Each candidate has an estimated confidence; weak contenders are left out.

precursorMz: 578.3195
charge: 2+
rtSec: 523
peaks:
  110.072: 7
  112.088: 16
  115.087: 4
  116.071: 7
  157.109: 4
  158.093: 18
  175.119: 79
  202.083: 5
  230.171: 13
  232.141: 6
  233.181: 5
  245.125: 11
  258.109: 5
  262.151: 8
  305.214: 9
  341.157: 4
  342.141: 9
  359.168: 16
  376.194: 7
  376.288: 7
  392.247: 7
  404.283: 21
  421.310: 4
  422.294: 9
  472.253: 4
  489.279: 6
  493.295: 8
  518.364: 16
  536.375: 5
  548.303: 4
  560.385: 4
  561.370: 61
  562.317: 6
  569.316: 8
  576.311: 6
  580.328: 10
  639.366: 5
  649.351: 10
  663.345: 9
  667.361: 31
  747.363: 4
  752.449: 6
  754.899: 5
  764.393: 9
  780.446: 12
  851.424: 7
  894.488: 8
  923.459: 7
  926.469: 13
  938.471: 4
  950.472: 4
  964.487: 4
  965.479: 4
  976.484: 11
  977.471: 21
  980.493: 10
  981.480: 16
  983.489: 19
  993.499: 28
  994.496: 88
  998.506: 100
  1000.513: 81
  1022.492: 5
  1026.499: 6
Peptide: (tmtpro)-STSSLNSR (prob. 0.99)
PTMs: a TMTpro tag on the N-terminus
Mass error: +2.5 ppm
Matched intensity: 34%
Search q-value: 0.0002
Source protein: C-type lectin domain family 4 member F (Clec4f, P70194)
Residues: 311-318
Peak annotations:
  175.119 y1
  262.151 y2
  376.194 y3
  489.279 y4
  576.311 y5
  663.345 y6
  764.393 y7
  392.247 b1
  493.295 b2
  580.328 b3
  667.361 b4
  780.446 b5
  894.488 b6
  157.109 y1-H2O
  158.093 y1-NH3
  245.125 y2-NH3
  359.168 y3-NH3
  472.253 y4-NH3
  747.363 y7-NH3
  562.317 b3-H2O
  649.351 b4-H2O
  964.487 b7-NH3
  639.366 a4
  752.449 a5
  569.316 precursor-H2O++
  112.088 immonium R-NH3
  305.214 whole tag

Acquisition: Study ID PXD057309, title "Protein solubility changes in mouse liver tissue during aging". Organism: Mus musculus. Sample conditions: run type: fraction series; material: liver; fraction: 22. Digest: trypsin. The peptide ions were fragmented by HCD; the mass spectrometer was Orbitrap Exploris 480.